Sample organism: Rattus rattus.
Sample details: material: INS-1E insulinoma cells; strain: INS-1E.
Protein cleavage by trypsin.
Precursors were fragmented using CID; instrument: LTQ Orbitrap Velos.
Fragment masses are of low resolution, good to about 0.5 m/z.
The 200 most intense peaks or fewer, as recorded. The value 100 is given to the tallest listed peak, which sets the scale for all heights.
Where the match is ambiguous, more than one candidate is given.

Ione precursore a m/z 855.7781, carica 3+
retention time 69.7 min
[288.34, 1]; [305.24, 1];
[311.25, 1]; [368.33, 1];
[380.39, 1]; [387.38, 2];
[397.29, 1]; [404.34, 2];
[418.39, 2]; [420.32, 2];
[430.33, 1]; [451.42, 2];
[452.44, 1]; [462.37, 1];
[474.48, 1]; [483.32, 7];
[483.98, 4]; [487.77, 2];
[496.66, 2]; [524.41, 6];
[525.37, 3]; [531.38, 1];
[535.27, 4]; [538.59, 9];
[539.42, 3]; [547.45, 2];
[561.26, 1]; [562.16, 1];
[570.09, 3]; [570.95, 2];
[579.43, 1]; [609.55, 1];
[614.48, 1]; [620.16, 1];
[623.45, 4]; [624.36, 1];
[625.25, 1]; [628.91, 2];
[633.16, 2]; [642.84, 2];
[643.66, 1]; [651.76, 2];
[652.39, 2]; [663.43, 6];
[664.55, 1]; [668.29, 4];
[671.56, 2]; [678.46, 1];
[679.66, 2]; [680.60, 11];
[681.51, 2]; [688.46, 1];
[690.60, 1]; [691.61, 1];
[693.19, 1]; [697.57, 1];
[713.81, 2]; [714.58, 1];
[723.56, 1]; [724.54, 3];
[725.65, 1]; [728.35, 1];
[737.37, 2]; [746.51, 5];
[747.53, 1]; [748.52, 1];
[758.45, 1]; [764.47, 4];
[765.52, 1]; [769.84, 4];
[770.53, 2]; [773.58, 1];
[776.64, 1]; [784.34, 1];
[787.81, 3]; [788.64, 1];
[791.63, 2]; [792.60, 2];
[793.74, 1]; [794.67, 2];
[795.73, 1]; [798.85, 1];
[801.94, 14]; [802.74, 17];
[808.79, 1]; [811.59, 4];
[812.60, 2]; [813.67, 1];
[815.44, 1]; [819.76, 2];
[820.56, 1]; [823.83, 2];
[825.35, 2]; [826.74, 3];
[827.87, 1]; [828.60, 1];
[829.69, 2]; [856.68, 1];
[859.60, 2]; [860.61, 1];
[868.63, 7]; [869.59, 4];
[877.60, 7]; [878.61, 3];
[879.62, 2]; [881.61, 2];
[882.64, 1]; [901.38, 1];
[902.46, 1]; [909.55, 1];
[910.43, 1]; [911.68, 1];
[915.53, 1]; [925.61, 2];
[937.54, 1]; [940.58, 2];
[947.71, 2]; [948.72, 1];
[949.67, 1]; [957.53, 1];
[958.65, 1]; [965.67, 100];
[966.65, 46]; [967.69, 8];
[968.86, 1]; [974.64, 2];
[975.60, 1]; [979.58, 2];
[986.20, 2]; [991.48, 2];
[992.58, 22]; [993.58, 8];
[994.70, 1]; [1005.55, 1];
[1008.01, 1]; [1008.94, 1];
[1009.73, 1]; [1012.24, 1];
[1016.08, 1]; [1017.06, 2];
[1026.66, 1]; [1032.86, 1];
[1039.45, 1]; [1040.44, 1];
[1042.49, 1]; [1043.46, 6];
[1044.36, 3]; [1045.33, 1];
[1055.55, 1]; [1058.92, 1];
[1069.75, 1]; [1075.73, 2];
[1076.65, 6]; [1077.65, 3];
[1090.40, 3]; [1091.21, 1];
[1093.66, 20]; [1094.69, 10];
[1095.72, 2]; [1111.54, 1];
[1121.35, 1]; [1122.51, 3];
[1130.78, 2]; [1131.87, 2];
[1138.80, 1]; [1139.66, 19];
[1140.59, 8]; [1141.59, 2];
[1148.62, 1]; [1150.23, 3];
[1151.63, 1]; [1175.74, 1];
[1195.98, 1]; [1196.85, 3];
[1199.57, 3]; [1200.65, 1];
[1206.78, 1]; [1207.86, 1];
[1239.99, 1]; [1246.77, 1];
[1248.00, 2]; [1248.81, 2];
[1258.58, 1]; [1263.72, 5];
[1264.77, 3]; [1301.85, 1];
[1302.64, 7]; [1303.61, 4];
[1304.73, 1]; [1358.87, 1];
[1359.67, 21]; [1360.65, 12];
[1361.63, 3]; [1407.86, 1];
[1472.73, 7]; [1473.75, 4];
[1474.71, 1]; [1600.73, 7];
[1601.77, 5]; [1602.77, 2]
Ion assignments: 387.38: y3; 524.41: y4; 623.45: y5; 724.54: y6; 811.59: y7; 868.63: y8; 965.67: y9; 483.32: y9++; 1093.66: y10; 1263.72: y12; 420.32: b1; 535.27: b2; 663.43: b3; 764.47: b4; 877.60: b5; 992.58: b6; 1302.64: b8; 1359.67: b9; 680.60: b9++; 1472.73: b10; 947.71: y9-H2O; 1075.73: y10-H2O; 1076.65: y10-NH3; 538.59: y10-H2O++; 746.51: b4-H2O; 974.64: b6-H2O; 1139.66: b7 or b18++; 525.37: y4 13C; 624.36: y5 13C; 664.55: b3 13C; 725.65: y6 13C; 747.53: b4-H2O 13C; 765.52: b4 13C; 812.60: y7 13C; 869.59: y8 13C; 878.61: b5 13C; 948.72: y9-H2O 13C; 966.65: y9 13C; 975.60: b6-H2O 13C; 993.58: b6 13C; 1077.65: y10-NH3 13C; 1094.69: y10 13C; 1264.77: y12 13C; 1303.61: b8 13C; 1360.65: b9 13C; 1473.75: b10 13C
Candidate sequences:
#1 [iTRAQ8plex]-DDQTLDFYGIQPGSTVHVLR (prob. 0.99)
Mods: an iTRAQ 8-plex tag on the N-terminus | Monoisotopic mass: 2564.3178 Da | Precursor error: -2.1 ppm | Matched intensity: 58% | Bonds covered: 16 of 19 | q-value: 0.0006 | Protein: Ubiquitin-like 7 (Ubl7, A0A8I5ZWS3) | Residues: 95-114 | Observed mass: 2564.312 Da | Order not shown by the fragments: F7-Y8, V18-R20